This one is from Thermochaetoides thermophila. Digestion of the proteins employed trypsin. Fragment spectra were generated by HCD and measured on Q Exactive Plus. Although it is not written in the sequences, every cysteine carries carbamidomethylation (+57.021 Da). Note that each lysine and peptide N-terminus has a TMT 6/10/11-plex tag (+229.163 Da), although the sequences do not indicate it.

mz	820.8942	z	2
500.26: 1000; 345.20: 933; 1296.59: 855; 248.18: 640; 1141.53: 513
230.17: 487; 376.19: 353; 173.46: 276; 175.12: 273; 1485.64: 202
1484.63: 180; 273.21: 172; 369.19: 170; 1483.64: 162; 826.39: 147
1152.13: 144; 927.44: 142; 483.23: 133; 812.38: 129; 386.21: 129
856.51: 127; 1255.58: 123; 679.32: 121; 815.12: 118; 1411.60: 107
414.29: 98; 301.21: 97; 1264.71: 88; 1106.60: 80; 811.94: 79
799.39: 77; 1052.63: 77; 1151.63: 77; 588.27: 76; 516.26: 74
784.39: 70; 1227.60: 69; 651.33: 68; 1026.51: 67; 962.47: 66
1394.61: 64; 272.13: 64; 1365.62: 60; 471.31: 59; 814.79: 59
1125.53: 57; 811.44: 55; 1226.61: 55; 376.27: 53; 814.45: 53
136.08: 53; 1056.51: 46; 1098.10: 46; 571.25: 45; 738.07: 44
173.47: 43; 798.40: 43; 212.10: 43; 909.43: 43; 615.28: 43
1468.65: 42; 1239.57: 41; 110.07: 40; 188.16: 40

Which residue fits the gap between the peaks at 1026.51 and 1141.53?
Gap 115.02: aspartate (D), residue mass 115.03.

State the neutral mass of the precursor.
(m/z − 1.00728) × 2 = 1639.774 Da.

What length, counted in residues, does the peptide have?
Number of residues: 12.

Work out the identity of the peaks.
y1 +R (175.12), y3 +PN (386.21), y4 +N (500.26), y5 +D (615.28), y8 +FTV (962.47), y9 +Y (1125.53), y10 +N (1239.57), y11 +G (1296.59), b1 +N[Deamidated] (345.20), b3 +GN (516.26), b4 +Y (679.32), b5 +F (826.39), b6 +T (927.44), b7 +V (1026.51), b8 +D (1141.53), b9 +N (1255.58), y2-NH3 (272.13), y3-NH3 (369.19), y4-NH3 (483.23), b6-H2O (909.43), a4 (651.33), a5 (798.40), p-NH3(2+) (812.38), int NP (212.10), imm(Y) (136.08), tag ion (230.17)

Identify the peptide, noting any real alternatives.
N[Deamidated]GNYFTVDNPNR
Conf.: 99%

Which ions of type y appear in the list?
y1, y3, y4, y5, y8, y9, y10 and y11.